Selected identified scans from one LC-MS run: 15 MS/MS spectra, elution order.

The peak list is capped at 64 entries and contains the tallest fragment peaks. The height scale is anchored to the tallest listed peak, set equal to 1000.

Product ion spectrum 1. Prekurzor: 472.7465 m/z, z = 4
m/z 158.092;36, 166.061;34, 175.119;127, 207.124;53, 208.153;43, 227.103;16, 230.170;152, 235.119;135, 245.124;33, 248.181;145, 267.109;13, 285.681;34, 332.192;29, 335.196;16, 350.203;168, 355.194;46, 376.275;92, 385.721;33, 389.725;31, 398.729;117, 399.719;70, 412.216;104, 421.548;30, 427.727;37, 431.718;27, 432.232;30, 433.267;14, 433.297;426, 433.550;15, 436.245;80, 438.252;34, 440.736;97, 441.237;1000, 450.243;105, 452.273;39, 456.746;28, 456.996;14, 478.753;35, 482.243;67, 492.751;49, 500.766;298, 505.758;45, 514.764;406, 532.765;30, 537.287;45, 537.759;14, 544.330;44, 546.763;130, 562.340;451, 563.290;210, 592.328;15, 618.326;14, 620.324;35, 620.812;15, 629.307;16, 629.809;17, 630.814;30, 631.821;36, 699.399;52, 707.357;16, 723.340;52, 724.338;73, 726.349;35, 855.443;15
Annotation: y1 +K[TMT6plex] = 376.28, y2 +G = 433.30, y3 +E = 562.34, y4 +H = 699.40, y4^2 = 350.20, y5^2 +P = 398.73, b5^2 = 431.72, b6^2 +T = 482.24, b7^2 +E = 546.76, y3-H2O = 544.33, y5-H2O^2 = 389.73, b7-H2O^2 = 537.76, prec-CH4SO^4 = 456.75, tag ion = 230.17, prec-CH4SO^4+i = 457.00
Suggested sequence: [TMT6plex]-M[Oxidation]REAETEPHEGK[TMT6plex], 99%
Modified residues: a TMT 6/10/11-plex tag on the N-terminus, oxidation on M1 and a TMT 6/10/11-plex tag on K12
Cleavages seen: 7 of 11
Protein match: Protein BUD31 homolog (BUD31, P41223)
Position in protein: 29-40
Precursor neutral mass: 1886.957 Da

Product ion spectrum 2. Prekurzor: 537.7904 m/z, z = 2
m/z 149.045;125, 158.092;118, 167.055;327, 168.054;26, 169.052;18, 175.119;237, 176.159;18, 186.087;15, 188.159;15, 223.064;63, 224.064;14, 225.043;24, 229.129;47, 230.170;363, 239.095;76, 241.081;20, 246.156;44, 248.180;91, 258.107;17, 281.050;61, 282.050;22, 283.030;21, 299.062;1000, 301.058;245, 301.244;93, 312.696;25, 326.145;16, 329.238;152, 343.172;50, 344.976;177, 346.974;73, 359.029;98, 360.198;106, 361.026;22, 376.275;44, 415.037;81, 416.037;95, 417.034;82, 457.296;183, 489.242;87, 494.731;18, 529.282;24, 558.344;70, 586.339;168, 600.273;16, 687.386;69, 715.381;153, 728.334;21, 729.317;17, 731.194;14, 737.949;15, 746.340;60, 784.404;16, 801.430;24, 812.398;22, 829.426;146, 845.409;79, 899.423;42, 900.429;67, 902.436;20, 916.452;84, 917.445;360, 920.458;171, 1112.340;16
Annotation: y1 +R = 175.12, y2 +A = 246.16, y3 +N = 360.20, y4 +E = 489.24, y6 +QE = 746.34, b1 +[TMT6plex]-V = 329.24, b2 +Q = 457.30, b3 +E = 586.34, b4 +E = 715.38, b5 +N = 829.43, y1-NH3 = 158.09, y2-NH3 = 229.13, y3-NH3 = 343.17, y5-H2O = 600.27, y6-H2O = 728.33, y6-NH3 = 729.32, b5-NH3 = 812.40, a1 = 301.24, a3 = 558.34, a4 = 687.39, a5 = 801.43, prec-NH3^2 = 529.28, tag ion = 230.17
Suggested sequence: [TMT6plex]-VQEENAR, 99%
Modified residues: a TMT 6/10/11-plex tag on the N-terminus
Cleavages seen: 6 of 6
Protein match: Transport and Golgi organization protein 1 homolog (MIA3, Q5JRA6)
Position in protein: 1349-1355
Precursor neutral mass: 1073.566 Da

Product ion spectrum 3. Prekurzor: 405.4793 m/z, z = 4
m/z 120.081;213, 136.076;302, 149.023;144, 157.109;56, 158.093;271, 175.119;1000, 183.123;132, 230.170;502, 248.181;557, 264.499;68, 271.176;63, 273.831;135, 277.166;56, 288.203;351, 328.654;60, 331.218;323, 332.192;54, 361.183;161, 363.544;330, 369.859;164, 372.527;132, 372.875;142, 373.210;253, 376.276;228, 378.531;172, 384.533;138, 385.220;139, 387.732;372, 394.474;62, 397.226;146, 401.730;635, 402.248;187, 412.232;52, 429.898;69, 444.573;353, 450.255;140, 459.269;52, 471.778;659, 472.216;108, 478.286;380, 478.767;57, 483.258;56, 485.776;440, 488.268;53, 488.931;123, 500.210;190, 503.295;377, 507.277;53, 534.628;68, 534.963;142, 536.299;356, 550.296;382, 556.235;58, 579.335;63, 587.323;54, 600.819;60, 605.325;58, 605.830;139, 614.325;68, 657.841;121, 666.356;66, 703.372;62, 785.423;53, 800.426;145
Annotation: y1 +R = 175.12, y2 +L = 288.20, y3 +N = 402.25, y4 +T = 503.30, y6 +AE = 703.37, y7 +P = 800.43, y8^2 +R = 478.77, b2 +[TMT6plex]-YN = 507.28, b3^2 +R = 332.19, b4^3 +R = 273.83, b7^3 +PAE = 372.88, b9^2 +TN = 666.36, b9^3 = 444.57, y1-H2O = 157.11, y1-NH3 = 158.09, y2-NH3 = 271.18, y3-NH3 = 385.22, y5-H2O = 614.33, y10-NH3^2 = 605.33, b4-NH3^2 = 401.73, b5-NH3^2 = 450.26, b6-NH3^2 = 485.78, b7-NH3^2 = 550.30, b8-NH3^2 = 600.82, b9-NH3^2 = 657.84, imm(Y) = 136.08, tag ion = 230.17
Suggested sequence: [TMT6plex]-YNRRPAETNLR, 99%
Modified residues: a TMT 6/10/11-plex tag on the N-terminus
Cleavages seen: 8 of 10
Protein match: Glutamine synthetase (GLUL, P15104)
Position in protein: 104-114
Precursor neutral mass: 1617.888 Da

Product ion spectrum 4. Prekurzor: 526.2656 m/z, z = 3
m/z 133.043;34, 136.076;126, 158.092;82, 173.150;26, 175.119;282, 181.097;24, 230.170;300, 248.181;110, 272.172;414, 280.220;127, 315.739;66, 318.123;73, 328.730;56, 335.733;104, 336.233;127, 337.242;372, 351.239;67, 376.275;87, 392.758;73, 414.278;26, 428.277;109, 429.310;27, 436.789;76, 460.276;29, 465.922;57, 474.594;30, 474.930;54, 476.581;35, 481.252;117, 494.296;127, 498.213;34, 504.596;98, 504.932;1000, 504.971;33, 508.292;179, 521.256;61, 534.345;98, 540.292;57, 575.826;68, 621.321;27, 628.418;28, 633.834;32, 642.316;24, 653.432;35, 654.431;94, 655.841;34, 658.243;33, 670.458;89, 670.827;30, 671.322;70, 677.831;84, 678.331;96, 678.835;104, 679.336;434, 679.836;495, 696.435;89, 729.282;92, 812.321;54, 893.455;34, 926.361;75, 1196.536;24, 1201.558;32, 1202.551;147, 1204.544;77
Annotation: y1 +R = 175.12, y3 +YC[Carbamidomethyl] = 498.21, y4 +C[Carbamidomethyl] = 658.24, y5 +A = 729.28, b2^2 +[TMT6plex]-K[TMT6plex]N = 351.24, b4^2 +M[Oxidation]A = 460.28, b5^2 +C[Carbamidomethyl] = 540.29, y1-NH3 = 158.09, y2-NH3 = 318.12, y6-CH4SO = 812.32, y7-CH4SO = 926.36, prec-CH4SO^3 = 504.93, imm(C(cam)) = 133.04, imm(Y) = 136.08, tag ion = 230.17
Suggested sequence: [TMT6plex]-K[TMT6plex]NM[Oxidation]AC[Carbamidomethyl]YC[Carbamidomethyl]R, 90%
Modified residues: a TMT 6/10/11-plex tag on the N-terminus, a TMT 6/10/11-plex tag on K1, oxidation on M3, carbamidomethylation on C5 and carbamidomethylation on C7
Cleavages seen: 5 of 7
Protein match: Neutrophil defensin 1 (DEFA1, P59665)
Position in protein: 62-69
Precursor neutral mass: 1575.775 Da

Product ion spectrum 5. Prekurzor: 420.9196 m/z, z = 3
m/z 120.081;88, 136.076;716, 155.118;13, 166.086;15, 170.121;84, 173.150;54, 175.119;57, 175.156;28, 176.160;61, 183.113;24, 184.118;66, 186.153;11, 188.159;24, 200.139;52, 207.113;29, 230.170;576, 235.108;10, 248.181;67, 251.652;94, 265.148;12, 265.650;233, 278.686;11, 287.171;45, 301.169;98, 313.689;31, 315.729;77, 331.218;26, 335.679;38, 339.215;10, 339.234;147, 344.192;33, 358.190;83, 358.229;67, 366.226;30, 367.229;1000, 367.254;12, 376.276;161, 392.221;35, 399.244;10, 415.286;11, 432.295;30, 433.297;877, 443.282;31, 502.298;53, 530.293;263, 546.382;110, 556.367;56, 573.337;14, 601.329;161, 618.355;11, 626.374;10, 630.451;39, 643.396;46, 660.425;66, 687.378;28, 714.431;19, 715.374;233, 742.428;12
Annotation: y1 +K[TMT6plex] = 376.28, y2 +G = 433.30, y3 +I = 546.38, y4 +N = 660.43, b1 +[TMT6plex]-H = 367.23, b1^2 = 184.12, b2 +Y = 530.29, b2^2 = 265.65, b3 +A = 601.33, b3^2 = 301.17, b4 +N = 715.37, b4^2 = 358.19, y2-H2O = 415.29, y4-NH3 = 643.40, y5-NH3 = 714.43, a1 = 339.23, a2 = 502.30, a3 = 573.34, a4 = 687.38, int(YA-CO) = 207.11, int(YA) = 235.11, imm(Y) = 136.08, tag ion = 230.17
Suggested sequence: [TMT6plex]-HYANIGK[TMT6plex], 99%
Modified residues: a TMT 6/10/11-plex tag on the N-terminus and a TMT 6/10/11-plex tag on K7
Cleavages seen: 6 of 6
Protein match: Regulator of microtubule dynamics protein 2 (RMDN2, Q96LZ7)
Position in protein: 239-245
Precursor neutral mass: 1259.737 Da

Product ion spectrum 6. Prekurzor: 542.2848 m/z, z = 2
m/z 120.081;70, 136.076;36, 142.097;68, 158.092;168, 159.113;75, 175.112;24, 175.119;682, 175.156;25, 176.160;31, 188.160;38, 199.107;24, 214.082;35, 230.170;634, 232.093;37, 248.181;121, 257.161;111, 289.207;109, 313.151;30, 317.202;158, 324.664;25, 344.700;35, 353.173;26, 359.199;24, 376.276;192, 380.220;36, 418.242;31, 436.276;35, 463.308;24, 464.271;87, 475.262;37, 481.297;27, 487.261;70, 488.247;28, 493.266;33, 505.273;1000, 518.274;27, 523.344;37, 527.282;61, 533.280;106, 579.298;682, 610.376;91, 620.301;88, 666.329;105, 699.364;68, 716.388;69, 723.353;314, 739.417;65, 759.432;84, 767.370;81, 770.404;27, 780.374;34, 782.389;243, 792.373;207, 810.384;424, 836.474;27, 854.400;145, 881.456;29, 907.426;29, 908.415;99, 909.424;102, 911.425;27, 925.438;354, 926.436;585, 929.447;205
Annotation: y1 +R = 175.12, y4 +GSV = 418.24, y5 +S = 505.27, y6 +D = 620.30, y7 +F = 767.37, b1 +[TMT6plex]-S = 317.20, b2 +F = 464.27, b3 +D = 579.30, b4 +S = 666.33, b5 +G = 723.35, b6 +S = 810.38, y1-NH3 = 158.09, y2-NH3 = 257.16, y5-H2O = 487.26, y5-NH3 = 488.25, b6-H2O = 792.37, a1 = 289.21, a2 = 436.28, a6 = 782.39, prec-H2O^2 = 533.28, int(SGS-H2O) = 214.08, int(SGS) = 232.09, imm(F) = 120.08, tag ion = 230.17
Suggested sequence: [TMT6plex]-SFDSGSVR, 99%
Modified residues: a TMT 6/10/11-plex tag on the N-terminus
Cleavages seen: 7 of 7
Protein match: Interferon regulatory factor 6 (IRF6, O14896)
Position in protein: 413-420
Precursor neutral mass: 1082.555 Da
Likely interfering peptide: [TMT6plex]-RDTNAPESFK[TMT6plex], 3+, precursor 541.63. Ions: y1 = 376.28, y2 = 523.34, y3 = 610.38, b4 = 716.39, y4 = 739.42, y5 = 836.47

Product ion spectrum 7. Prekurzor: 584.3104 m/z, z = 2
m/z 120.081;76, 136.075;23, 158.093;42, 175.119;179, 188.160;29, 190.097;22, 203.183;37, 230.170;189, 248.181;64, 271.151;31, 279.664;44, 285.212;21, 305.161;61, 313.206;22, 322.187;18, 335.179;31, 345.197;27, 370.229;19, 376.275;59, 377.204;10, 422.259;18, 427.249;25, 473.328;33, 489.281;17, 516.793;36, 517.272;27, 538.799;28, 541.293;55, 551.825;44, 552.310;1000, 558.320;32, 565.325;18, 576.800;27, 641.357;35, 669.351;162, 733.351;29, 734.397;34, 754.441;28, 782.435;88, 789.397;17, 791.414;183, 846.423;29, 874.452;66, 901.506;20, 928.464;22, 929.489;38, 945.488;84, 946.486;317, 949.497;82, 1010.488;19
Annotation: y1 +R = 175.12, y2 +F = 322.19, y6 = 734.40, y7 +G = 791.41, b1 +[TMT6plex]-M[Oxidation] = 377.20, b5 = 733.35, y1-NH3 = 158.09, y2-NH3 = 305.16, b2-CH4SO = 370.23, b3-CH4SO = 427.25, b4-CH4SO = 541.29, b5-CH4SO = 669.35, b6-CH4SO = 782.44, prec-CH4SO^2 = 552.31, imm(F) = 120.08, tag ion = 230.17
Suggested sequence: [TMT6plex]-M[Oxidation]GGNQLFR, 99%
Modified residues: a TMT 6/10/11-plex tag on the N-terminus and oxidation on M1
Cleavages seen: 5 of 7
Protein match: N-acetylgalactosaminyltransferase 7 (GALNT7, Q86SF2)
Position in protein: 565-572
Precursor neutral mass: 1166.606 Da

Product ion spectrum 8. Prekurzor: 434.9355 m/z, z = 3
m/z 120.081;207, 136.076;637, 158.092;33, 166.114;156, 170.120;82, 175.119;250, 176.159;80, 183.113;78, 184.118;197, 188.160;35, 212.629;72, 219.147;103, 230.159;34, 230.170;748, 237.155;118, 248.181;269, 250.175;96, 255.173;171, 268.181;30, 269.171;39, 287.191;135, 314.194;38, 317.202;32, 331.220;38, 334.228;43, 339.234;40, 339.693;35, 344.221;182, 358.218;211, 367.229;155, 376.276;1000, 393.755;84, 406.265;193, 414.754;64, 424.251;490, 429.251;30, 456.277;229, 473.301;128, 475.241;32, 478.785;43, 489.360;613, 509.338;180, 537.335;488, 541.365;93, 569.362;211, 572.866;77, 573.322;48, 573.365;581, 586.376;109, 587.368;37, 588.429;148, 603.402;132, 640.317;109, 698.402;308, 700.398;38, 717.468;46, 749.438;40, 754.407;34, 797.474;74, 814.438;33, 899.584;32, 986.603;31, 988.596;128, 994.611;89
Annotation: y1 +K[TMT6plex] = 376.28, y2 +L = 489.36, y3 +N = 603.40, b1 +[TMT6plex]-H = 367.23, b1^2 = 184.12, b2 +G = 424.25, b2^2 = 212.63, b3 +L = 537.34, b3^2 = 269.17, b4 +Y = 700.40, b5 +N = 814.44, y3-NH3 = 586.38, y4-NH3 = 749.44, a1 = 339.23, a3 = 509.34, imm(Y) = 136.08, tag ion = 230.17
Suggested sequence: [TMT6plex]-HGLYNLK[TMT6plex], 99%
Modified residues: a TMT 6/10/11-plex tag on the N-terminus and a TMT 6/10/11-plex tag on K7
Cleavages seen: 6 of 6
Protein match: Insulin-like growth factor-binding protein 2 (IGFBP2, P18065)
Position in protein: 264-270
Precursor neutral mass: 1301.785 Da

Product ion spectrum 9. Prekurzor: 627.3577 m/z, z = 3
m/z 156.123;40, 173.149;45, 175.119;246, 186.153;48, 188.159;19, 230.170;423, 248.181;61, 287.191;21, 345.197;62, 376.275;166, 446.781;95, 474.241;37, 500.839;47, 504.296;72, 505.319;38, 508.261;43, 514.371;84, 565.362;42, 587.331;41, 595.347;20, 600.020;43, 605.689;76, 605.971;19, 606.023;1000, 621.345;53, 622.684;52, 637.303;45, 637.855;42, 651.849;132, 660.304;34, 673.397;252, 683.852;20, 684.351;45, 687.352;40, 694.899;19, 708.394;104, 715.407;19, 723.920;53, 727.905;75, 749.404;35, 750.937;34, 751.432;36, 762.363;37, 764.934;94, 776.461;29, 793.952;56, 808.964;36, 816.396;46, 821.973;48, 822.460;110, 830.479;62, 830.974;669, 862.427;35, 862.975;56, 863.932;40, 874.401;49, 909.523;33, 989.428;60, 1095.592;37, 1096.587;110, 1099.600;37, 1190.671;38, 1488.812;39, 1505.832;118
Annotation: y1 +R = 175.12, y4 +ILI = 514.37, y6^2 +K[TMT6plex]E = 500.84, y7^2 +E = 565.36, y9^2 +SE = 673.40, y10^2 +T = 723.92, b1 +[TMT6plex]-G = 287.19, b8^2 = 683.85, y10-NH3^2 = 715.41, b5-CH4SO = 687.35, b6-CH4SO = 816.40, prec-CH4SO^3 = 606.02, tag ion = 230.17
Suggested sequence: [TMT6plex]-GM[Oxidation]TSEEK[TMT6plex]EILIR, 90%
Modified residues: a TMT 6/10/11-plex tag on the N-terminus, oxidation on M2 and a TMT 6/10/11-plex tag on K7
Cleavages seen: 7 of 11
Protein match: Periostin (POSTN, Q15063)
Position in protein: 543-554
Precursor neutral mass: 1879.051 Da

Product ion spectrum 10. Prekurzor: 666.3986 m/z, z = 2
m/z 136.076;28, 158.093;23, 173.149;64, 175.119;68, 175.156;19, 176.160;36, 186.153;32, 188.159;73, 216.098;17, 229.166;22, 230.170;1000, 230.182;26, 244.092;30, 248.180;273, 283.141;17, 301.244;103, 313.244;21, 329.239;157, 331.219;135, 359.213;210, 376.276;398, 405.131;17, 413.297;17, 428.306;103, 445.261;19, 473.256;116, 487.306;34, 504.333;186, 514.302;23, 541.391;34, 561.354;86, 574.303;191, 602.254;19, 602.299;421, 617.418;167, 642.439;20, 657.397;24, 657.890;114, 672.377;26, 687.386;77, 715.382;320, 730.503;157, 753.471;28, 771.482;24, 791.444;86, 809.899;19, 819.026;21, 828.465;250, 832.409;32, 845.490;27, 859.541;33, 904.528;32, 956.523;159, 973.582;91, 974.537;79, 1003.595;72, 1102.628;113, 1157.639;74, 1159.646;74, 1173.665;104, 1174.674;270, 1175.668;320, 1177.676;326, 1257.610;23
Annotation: y1 +K[TMT6plex] = 376.28, y2 +Q = 504.33, y3 +L = 617.42, y4 +L = 730.50, y5 +E = 859.54, y6 +N = 973.58, b1 +[TMT6plex]-E = 359.21, b2 +N = 473.26, b3 +E = 602.30, b4 +L = 715.38, b5 +L = 828.47, b6 +Q = 956.52, a1 = 331.22, a2 = 445.26, a3 = 574.30, a4 = 687.39, prec-H2O^2 = 657.40, prec-NH3^2 = 657.89, int(NE-CO) = 216.10, int(NE) = 244.09, tag ion = 230.17
Suggested sequence: [TMT6plex]-ENELLQK[TMT6plex], 99%
Modified residues: a TMT 6/10/11-plex tag on the N-terminus and a TMT 6/10/11-plex tag on K7
Cleavages seen: 6 of 6
Protein match: Girdin (CCDC88A, Q3V6T2)
Position in protein: 640-646
Precursor neutral mass: 1330.783 Da

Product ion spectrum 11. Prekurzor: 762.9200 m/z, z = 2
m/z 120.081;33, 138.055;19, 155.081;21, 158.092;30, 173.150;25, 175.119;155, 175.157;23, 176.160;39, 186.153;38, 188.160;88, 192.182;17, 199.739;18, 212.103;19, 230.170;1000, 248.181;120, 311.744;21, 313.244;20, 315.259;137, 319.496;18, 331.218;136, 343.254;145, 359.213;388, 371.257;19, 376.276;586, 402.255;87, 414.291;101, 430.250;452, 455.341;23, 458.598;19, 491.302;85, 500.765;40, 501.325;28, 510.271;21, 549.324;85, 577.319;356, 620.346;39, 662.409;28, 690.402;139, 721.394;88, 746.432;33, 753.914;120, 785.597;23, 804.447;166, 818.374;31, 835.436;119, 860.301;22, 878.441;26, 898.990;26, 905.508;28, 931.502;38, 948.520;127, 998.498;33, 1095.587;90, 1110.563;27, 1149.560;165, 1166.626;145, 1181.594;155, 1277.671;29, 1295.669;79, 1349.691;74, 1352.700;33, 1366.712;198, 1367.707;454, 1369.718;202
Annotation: y1 +K[TMT6plex] = 376.28, y2 +D = 491.30, y3 +E = 620.35, y4 +T = 721.39, y5 +N = 835.44, y6 +L = 948.52, y7 +F = 1095.59, y8 +A = 1166.63, b1 +[TMT6plex]-E = 359.21, b2 +A = 430.25, b3 +F = 577.32, b4 +L = 690.40, b5 +N = 804.45, b8 +TED = 1149.56, y6-NH3 = 931.50, a1 = 331.22, a2 = 402.26, a3 = 549.32, a4 = 662.41, prec-H2O^2 = 753.91, imm(F) = 120.08, tag ion = 230.17
Suggested sequence: [TMT6plex]-EAFLNTEDK[TMT6plex], 99%
Modified residues: a TMT 6/10/11-plex tag on the N-terminus and a TMT 6/10/11-plex tag on K9
Cleavages seen: 8 of 8
Protein match: Spectrin alpha chain, non-erythrocytic 1 (SPTAN1, Q13813)
Position in protein: 1465-1473
Precursor neutral mass: 1523.825 Da

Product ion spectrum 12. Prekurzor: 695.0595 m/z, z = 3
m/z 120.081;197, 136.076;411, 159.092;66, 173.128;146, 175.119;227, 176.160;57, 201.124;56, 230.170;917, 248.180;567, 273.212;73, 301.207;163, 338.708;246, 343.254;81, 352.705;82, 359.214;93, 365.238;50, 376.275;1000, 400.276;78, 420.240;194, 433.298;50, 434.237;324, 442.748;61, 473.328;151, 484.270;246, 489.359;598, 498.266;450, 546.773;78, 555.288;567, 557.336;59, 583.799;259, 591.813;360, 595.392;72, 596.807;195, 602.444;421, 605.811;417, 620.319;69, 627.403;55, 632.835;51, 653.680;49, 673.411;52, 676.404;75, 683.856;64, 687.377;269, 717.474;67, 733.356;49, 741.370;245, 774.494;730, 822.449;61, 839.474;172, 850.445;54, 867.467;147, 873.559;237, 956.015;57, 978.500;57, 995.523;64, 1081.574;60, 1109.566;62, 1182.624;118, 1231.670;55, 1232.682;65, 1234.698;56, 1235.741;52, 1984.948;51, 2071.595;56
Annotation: y1 +K[TMT6plex] = 376.28, y2 +L = 489.36, y3 +L = 602.44, y4 +D = 717.47, y5 +G = 774.49, y6 +V = 873.56, b3 +[TMT6plex]-RGN = 557.34, b4^2 +F = 352.71, b5 +Y = 867.47, b5^2 = 434.24, b6 +Q = 995.52, b6^2 = 498.27, b7 +N = 1109.57, b7^2 = 555.29, b8^2 +T = 605.81, b10^2 +VG = 683.86, b11^2 +D = 741.37, b4-NH3 = 687.38, b5-NH3 = 850.45, b6-NH3 = 978.50, b7-NH3^2 = 546.77, b8-H2O^2 = 596.81, a5 = 839.47, a7 = 1081.57, int(TV-CO) = 173.13, int(TV) = 201.12, imm(F) = 120.08, imm(Y) = 136.08, tag ion = 230.17
Suggested sequence: [TMT6plex]-RGNFYQNTVGDLLK[TMT6plex], 99%
Modified residues: a TMT 6/10/11-plex tag on the N-terminus and a TMT 6/10/11-plex tag on K14
Cleavages seen: 11 of 13
Protein match: 2-5A-dependent ribonuclease (RNASEL, Q05823)
Position in protein: 651-664
Precursor neutral mass: 2082.157 Da

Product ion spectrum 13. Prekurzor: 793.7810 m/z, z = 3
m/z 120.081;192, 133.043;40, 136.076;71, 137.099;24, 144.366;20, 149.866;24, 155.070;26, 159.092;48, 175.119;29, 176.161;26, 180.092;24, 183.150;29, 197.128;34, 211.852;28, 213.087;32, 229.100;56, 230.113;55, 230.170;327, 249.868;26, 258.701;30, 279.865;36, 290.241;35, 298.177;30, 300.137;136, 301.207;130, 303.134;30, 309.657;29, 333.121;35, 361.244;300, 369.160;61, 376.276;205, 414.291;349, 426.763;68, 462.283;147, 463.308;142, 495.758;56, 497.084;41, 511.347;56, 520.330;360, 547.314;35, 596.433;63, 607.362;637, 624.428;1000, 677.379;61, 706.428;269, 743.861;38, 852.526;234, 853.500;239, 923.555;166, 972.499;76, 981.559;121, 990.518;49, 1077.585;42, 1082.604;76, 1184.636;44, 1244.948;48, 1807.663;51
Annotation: y1 +K[TMT6plex] = 376.28, y2 +S = 463.31, y3 +G = 520.33, y4 +S = 607.36, y5 +V = 706.43, y6 +F = 853.50, y7 +Q = 981.56, y8 +T = 1082.60, b1 +[TMT6plex]-A = 301.21, b2 +L = 414.29, b3 +P = 511.35, b4 +L = 624.43, b6 +PM = 852.53, b7 +A = 923.56, b9 +C[Carbamidomethyl]T = 1184.64, a4 = 596.43, int(PM) = 229.10, int(TQ) = 230.11, int(PMA) = 300.14, int(AC[Carbamidomethyl]T) = 333.12, imm(F) = 120.08, imm(C(cam)) = 133.04, tag ion = 230.17
Suggested sequence: [TMT6plex]-ALPLPMAC[Carbamidomethyl]TLTQFVSGSK[TMT6plex], 99%
Modified residues: a TMT 6/10/11-plex tag on the N-terminus, carbamidomethylation on C8 and a TMT 6/10/11-plex tag on K18
Cleavages seen: 15 of 17
Protein match: Activating transcription factor 7-interacting protein 1 (ATF7IP, Q6VMQ6)
Position in protein: 1221-1238
Precursor neutral mass: 2378.321 Da

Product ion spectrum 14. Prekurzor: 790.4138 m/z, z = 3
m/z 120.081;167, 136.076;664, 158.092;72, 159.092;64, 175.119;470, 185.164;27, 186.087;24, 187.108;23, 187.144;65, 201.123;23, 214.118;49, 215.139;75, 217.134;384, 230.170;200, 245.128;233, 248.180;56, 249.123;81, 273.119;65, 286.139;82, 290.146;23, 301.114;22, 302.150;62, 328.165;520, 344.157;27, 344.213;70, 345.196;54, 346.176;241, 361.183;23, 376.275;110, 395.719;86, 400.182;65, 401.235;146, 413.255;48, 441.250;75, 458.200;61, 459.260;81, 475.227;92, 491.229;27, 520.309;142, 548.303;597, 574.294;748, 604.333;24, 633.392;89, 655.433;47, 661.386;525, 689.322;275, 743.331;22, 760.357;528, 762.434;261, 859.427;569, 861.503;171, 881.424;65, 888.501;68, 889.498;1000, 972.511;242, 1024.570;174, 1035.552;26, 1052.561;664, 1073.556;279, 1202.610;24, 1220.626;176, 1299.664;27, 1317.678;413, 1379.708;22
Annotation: y1 +R = 175.12, y2 +D = 290.15, y3 +A = 361.18, y4 +N = 475.23, y5 +V = 574.29, y6 +D = 689.32, y7 +A = 760.36, y8 +V = 859.43, y9 +L = 972.51, y10 +T = 1073.56, y11 +F = 1220.63, y12 +P = 1317.68, b1 +[TMT6plex]-N = 344.21, b2 +G = 401.24, b3 +F = 548.30, b4 +L = 661.39, b6 +EV = 889.50, b7 +Y = 1052.56, y1-NH3 = 158.09, y2-NH3 = 273.12, y3-NH3 = 344.16, y4-NH3 = 458.20, y7-NH3 = 743.33, y11-H2O = 1202.61, y12-H2O = 1299.66, b10-H2O = 1379.71, a3 = 520.31, a4 = 633.39, a6 = 861.50, a7 = 1024.57, int(NA) = 186.09, int(TL-CO) = 187.14, int(VN) = 214.12, int(TL) = 215.14, int(PF-CO) = 217.13, int(PF) = 245.13, int(FT) = 249.12, int(VAD) = 286.14, int(NAD) = 301.11, int(PFT-H2O) = 328.17, int(PFT) = 346.18, int(ADVN) = 400.18, int(PFTL) = 459.26, imm(F) = 120.08, imm(Y) = 136.08, tag ion = 230.17
Suggested sequence: [TMT6plex]-NGFLEVYPFTLVADVNADR, 99%
Modified residues: a TMT 6/10/11-plex tag on the N-terminus
Cleavages seen: 17 of 18
Protein match: Gamma-interferon-inducible protein 16 (IFI16, Q16666)
Position in protein: 639-657
Precursor neutral mass: 2368.220 Da

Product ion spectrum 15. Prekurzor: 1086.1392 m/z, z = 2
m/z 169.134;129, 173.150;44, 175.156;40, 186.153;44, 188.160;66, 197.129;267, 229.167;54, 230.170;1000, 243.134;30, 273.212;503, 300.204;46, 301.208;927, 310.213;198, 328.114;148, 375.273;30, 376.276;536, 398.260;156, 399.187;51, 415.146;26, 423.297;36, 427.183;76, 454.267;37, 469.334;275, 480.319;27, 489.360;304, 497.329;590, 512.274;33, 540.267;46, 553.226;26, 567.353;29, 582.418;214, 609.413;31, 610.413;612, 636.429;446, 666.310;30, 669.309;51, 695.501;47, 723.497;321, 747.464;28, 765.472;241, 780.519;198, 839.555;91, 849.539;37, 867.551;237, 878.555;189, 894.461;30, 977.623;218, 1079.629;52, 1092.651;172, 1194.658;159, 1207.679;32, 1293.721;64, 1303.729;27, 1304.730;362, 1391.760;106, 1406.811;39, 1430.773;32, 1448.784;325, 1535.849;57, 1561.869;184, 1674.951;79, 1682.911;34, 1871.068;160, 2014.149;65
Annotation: y1 +K[TMT6plex] = 376.28, y2 +L = 489.36, y3 +F = 636.43, y4 +E = 765.47, y5 +L = 878.56, y6 +V = 977.62, y7 +D = 1092.65, y8 +D = 1207.68, y9 +P = 1304.73, y10 +S = 1391.76, y11 +G = 1448.78, y12 +L = 1561.87, y13 +I = 1674.95, y15 +PV = 1871.07, b1 +[TMT6plex]-A = 301.21, b2 +P = 398.26, b3 +V = 497.33, b4 +I = 610.41, b5 +L = 723.50, b6 +G = 780.52, b7 +S = 867.55, b9 +PD = 1079.63, b10 +D = 1194.66, b11 +V = 1293.72, b12 +L = 1406.81, b13 +E = 1535.85, b14 +F = 1682.91, y4-H2O = 747.46, y11-H2O = 1430.77, b7-H2O = 849.54, a1 = 273.21, a3 = 469.33, a4 = 582.42, a5 = 695.50, a7 = 839.56, int(PV-CO) = 169.13, int(PV) = 197.13, int(LE) = 243.13, int(PVI) = 310.21, int(PDD) = 328.11, int(SPDD) = 415.15, int(PVIL) = 423.30, int(PDDV) = 427.18, int(PVILG) = 480.32, int(PDDVL) = 540.27, int(PVILGS) = 567.35, int(PDDVLE) = 669.31, tag ion = 230.17
Suggested sequence: [TMT6plex]-APVILGSPDDVLEFLK[TMT6plex], 99%
Modified residues: a TMT 6/10/11-plex tag on the N-terminus and a TMT 6/10/11-plex tag on K16
Cleavages seen: 15 of 15
Protein match: Fructose-1,6-bisphosphatase 1 (FBP1, P09467)
Position in protein: 315-330
Precursor neutral mass: 2170.264 Da

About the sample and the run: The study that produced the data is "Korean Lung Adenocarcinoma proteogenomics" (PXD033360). The sample under study is from Homo sapiens. Sample details: material: lung tissue; clinical group: never-smoker lung adenocarcinoma without EGFR or ALK alteration; extract: tryptic peptides, high-pH reversed-phase fraction, global proteome; fraction: 9. Protease used: trypsin. Fragmentation was carried out by HCD, with Q Exactive as the instrument.